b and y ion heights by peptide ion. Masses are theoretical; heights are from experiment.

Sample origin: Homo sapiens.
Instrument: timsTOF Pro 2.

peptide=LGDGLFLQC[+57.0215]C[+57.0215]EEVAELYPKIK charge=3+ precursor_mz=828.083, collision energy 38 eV
1. 286.140 <437> <b3+>
2. 324.708 <369> <y5++>
3. 343.161 <823> <b4+>
4. 445.771 <724> <y7++>
5. 456.245 <999> <b5+>
6. 481.289 <613> <y8++>
7. 485.345 <695> <y4+>
8. 530.824 <274> <y9++>
9. 603.314 <558> <b6+>
10. 648.408 <570> <y5+>
11. 716.398 <300> <b7+>
12. 739.882 <390> <y12++>
13. 761.492 <497> <y6+>
14. 819.897 <424> <y13++>
15. 844.456 <356> <b8+>
16. 883.926 <510> <y14++>
17. 890.535 <570> <y7+>
18. 940.468 <407> <y15++>
19. 961.572 <703> <y8+>
20. 1004.487 <501> <b9+>
21. 1014.002 <738> <y16++>
22. 1060.640 <304> <y9+>
23. 1070.545 <656> <y17++>
24. 1099.055 <561> <y18++>
25. 1156.569 <279> <y19++>
26. 1168.569 <519> <b20++>
27. 1185.079 <622> <y20++>
28. 1189.683 <313> <y10+>
29. 1293.560 <210> <b11+>
30. 1422.603 <317> <b12+>
31. 1521.671 <193> <b13+>
32. 1638.787 <291> <y13+>

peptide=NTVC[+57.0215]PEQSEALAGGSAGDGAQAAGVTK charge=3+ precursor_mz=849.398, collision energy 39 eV
1. 404.250 <410> <y4+>
2. 523.267 <753> <y12++>
3. 572.250 <828> <b5+>
4. 623.805 <821> <y15++>
5. 659.323 <712> <y16++>
6. 674.383 <335> <y7+>
7. 802.442 <999> <y9+>
8. 917.469 <301> <y10+>
9. 974.490 <404> <y11+>
10. 1036.498 <958> <y23++>
11. 1045.527 <75> <y12+>
12. 1116.463 <534> <b10+>
13. 1132.559 <363> <y13+>
14. 1189.581 <664> <y14+>
15. 1229.547 <205> <b11+>
16. 1246.602 <445> <y15+>
17. 1300.584 <335> <b12+>

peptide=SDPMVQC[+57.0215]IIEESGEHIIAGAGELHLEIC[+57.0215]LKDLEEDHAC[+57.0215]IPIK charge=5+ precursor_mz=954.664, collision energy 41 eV
1. 300.119 <56> <b3+>
2. 431.159 <824> <b4+>
3. 530.228 <412> <b5+>
4. 658.286 <999> <b6+>
5. 920.950 <537> <y15++>
6. 931.401 <312> <b8+>
7. 953.487 <624> <y8+>
8. 1042.014 <999> <y17++>
9. 1082.530 <518> <y9+>
10. 1098.556 <612> <y18++>
11. 1324.657 <475> <y11+>

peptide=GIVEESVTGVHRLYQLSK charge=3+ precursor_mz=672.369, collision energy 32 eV
1. 399.224 <405> <b4+>
2. 454.272 <704> <y7++>
3. 600.846 <299> <y10++>
4. 638.351 <550> <y5+>
5. 700.904 <603> <y12++>
6. 744.420 <999> <y13++>
7. 808.941 <439> <y14++>
8. 873.463 <801> <y15++>
9. 922.997 <758> <y16++>
10. 934.997 <526> <b17++>

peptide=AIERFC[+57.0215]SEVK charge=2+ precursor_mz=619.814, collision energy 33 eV
1. 246.181 <226> <y2+>
2. 462.256 <999> <y4+>
3. 470.272 <339> <b4+>
4. 617.341 <695> <b5+>
5. 622.286 <686> <y5+>
6. 777.371 <374> <b6+>
7. 864.403 <104> <b7+>
8. 925.456 <87> <y7+>
9. 993.446 <652> <b8+>
10. 1054.499 <539> <y8+>
11. 1092.514 <443> <b9+>
12. 1167.583 <530> <y9+>

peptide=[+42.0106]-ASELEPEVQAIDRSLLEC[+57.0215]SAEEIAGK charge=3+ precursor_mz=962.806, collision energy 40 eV
1. 330.130 <246> <b3+>
2. 443.214 <999> <b4+>
3. 547.245 <268> <y10++>
4. 572.256 <300> <b5+>
5. 603.787 <208> <y11++>
6. 646.341 <320> <y6+>
7. 660.329 <185> <y12++>
8. 669.309 <203> <b6+>
9. 717.378 <94> <y7+>
10. 781.896 <145> <y14++>
11. 784.384 <83> <b14++>
12. 798.352 <212> <b7+>
13. 804.410 <49> <y8+>
14. 839.409 <284> <y15++>
15. 840.926 <201> <b15++>
16. 897.420 <201> <b8+>
17. 897.468 <72> <b16++>
18. 931.470 <54> <y17++>
19. 961.989 <322> <b17++>
20. 964.440 <226> <y9+>
21. 995.499 <355> <y18++>
22. 1025.479 <94> <b9+>
23. 1045.033 <309> <y19++>
24. 1093.483 <203> <y10+>
25. 1096.516 <105> <b10+>
26. 1109.555 <268> <y20++>
27. 1158.081 <686> <y21++>
28. 1206.567 <161> <y11+>
29. 1222.602 <290> <y22++>
30. 1279.144 <163> <y23++>
31. 1319.651 <101> <y12+>
32. 1567.760 <112> <b14+>

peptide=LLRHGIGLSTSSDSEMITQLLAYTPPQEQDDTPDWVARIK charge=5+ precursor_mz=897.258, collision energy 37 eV
1. 568.333 <775> <b11++>
2. 577.357 <478> <b5+>
3. 586.404 <551> <y5+>
4. 669.362 <331> <b13++>
5. 777.400 <453> <b15++>
6. 786.886 <521> <y13++>
7. 842.920 <478> <b16++>
8. 850.916 <580> <y14++>
9. 887.510 <210> <y7+>
10. 899.442 <717> <y15++>
11. 899.462 <448> <b17++>
12. 947.968 <507> <y16++>
13. 949.986 <507> <b18++>
14. 984.562 <453> <y8+>
15. 998.492 <512> <y17++>
16. 1014.015 <726> <b19++>
17. 1070.557 <463> <b20++>
18. 1080.024 <468> <y18++>
19. 1085.610 <175> <y9+>
20. 1115.542 <468> <y19++>
21. 1127.099 <999> <b21++>
22. 1162.618 <658> <b22++>
23. 1172.084 <448> <y20++>
24. 1228.626 <453> <y21++>
25. 1244.149 <429> <b23++>
26. 1292.656 <307> <y22++>
27. 1343.180 <292> <y23++>

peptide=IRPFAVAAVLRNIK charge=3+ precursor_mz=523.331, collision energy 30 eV
1. 260.197 <76> <y2+>
2. 270.192 <94> <b2+>
3. 293.179 <105> <b5++>
4. 322.216 <123> <y5++>
5. 342.713 <137> <b6++>
6. 367.245 <62> <b3+>
7. 371.750 <233> <y6++>
8. 374.240 <100> <y3+>
9. 378.232 <289> <b7++>
10. 407.269 <320> <y7++>
11. 413.750 <130> <b8++>
12. 442.787 <251> <y8++>
13. 463.285 <95> <b9++>
14. 492.322 <153> <y9++>
15. 514.314 <153> <b4+>
16. 527.840 <104> <y10++>
17. 530.341 <113> <y4+>
18. 585.351 <999> <b5+>
19. 597.877 <44> <b11++>
20. 601.374 <82> <y11++>
21. 643.425 <598> <y5+>
22. 649.901 <203> <y12++>
23. 654.899 <490> <b12++>
24. 684.419 <512> <b6+>
25. 711.441 <185> <b13++>
26. 742.493 <470> <y6+>
27. 755.456 <247> <b7+>
28. 813.531 <660> <y7+>
29. 826.493 <222> <b8+>
30. 884.568 <480> <y8+>
31. 925.562 <80> <b9+>
32. 983.636 <138> <y9+>
33. 1038.646 <40> <b10+>
34. 1054.673 <10> <y10+>
35. 1201.742 <111> <y11+>

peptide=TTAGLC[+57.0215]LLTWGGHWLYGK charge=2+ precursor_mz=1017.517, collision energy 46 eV
1. 331.161 <812> <b4+>
2. 444.245 <270> <b5+>
3. 480.282 <999> <y4+>
4. 604.276 <801> <b6+>
5. 666.361 <770> <y5+>
6. 717.360 <583> <b7+>
7. 830.444 <759> <b8+>
8. 860.441 <583> <y7+>
9. 917.463 <916> <y8+>
10. 931.492 <239> <b9+>
11. 1103.542 <666> <y9+>
12. 1117.571 <343> <b10+>
13. 1204.590 <635> <y10+>
14. 1317.674 <697> <y11+>
15. 1368.673 <968> <b13+>
16. 1590.789 <416> <y13+>

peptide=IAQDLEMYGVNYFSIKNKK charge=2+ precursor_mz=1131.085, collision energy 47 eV
1. 389.251 <932> <y3+>
2. 517.346 <999> <y4+>
3. 541.298 <420> <b5+>
4. 670.341 <907> <b6+>
5. 864.530 <529> <y7+>
6. 1120.534 <76> <b10+>
7. 1141.636 <193> <y9+>
8. 1297.726 <806> <y11+>